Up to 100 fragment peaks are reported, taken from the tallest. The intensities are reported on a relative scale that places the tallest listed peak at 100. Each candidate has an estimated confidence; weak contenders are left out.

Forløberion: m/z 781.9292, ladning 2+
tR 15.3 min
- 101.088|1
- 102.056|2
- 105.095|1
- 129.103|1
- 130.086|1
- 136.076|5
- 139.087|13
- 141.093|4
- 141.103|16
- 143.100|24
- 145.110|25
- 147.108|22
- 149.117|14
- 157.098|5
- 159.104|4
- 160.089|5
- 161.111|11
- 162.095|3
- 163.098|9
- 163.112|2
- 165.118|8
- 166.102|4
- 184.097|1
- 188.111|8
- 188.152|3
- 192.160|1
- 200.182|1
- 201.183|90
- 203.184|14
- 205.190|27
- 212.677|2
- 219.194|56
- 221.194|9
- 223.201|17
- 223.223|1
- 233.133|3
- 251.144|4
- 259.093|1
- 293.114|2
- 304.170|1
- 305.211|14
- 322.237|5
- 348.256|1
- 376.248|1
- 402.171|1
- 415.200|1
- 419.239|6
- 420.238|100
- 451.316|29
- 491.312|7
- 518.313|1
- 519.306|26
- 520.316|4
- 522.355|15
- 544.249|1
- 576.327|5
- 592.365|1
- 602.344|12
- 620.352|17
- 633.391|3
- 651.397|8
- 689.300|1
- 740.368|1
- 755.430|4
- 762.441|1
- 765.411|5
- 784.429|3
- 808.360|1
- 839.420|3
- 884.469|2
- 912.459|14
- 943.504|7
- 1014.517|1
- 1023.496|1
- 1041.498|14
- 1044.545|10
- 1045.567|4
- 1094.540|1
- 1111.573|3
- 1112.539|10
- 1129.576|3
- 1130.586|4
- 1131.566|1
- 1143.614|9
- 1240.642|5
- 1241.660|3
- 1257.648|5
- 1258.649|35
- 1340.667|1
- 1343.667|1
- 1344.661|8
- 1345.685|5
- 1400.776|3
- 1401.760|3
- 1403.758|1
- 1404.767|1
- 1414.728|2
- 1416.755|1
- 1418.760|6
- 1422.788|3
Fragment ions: y1 = 451.316; y2 = 522.355; y3 = 651.397; y5 = 943.504; y6 = 1044.545; y7 = 1143.614; b1 = 420.238; b2 = 519.306; b3 = 620.352; b5 = 912.459; b6 = 1041.498; b7 = 1112.539; y3-H2O = 633.391; b3-H2O = 602.344; b4-H2O = 765.411; b6-H2O = 1023.496; a2 = 491.312; a3 = 592.365; a5 = 884.469; imm. E = 102.056; imm. Y = 136.076; cleaved tag = 305.211
Top hit: (itraq8)-DVTYEEAK(itraq8) 99%
Elemental formula: C55[13C]14H111N15[15N]2O23
Calculated monoisotopic mass: 1561.8449 Da
Error: -0.7 ppm
Intensity explained: 36%
Bonds covered: 6 of 7
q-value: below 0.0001
Observed mass: 1561.844 Da
Residues whose order the peaks leave open: Y4-E5

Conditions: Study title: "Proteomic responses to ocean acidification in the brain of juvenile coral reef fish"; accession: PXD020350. Sampled organism(s): Acanthochromis polyacanthus. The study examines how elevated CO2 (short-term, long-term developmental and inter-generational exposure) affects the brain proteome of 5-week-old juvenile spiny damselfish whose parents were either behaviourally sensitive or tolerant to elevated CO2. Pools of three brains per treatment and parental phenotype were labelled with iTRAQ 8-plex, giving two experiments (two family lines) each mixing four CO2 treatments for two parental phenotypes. The sample: material: whole brain; time: juvenile, 5 weeks old; extract: protein, tryptic peptides, SCX fractionated; mixed channels: control and elevated CO2 (short-term, long-term, inter-generational) for sensitive and tolerant parental phenotypes. Enzymatic digestion was performed using trypsin. Spectra were acquired on Q Exactive HF.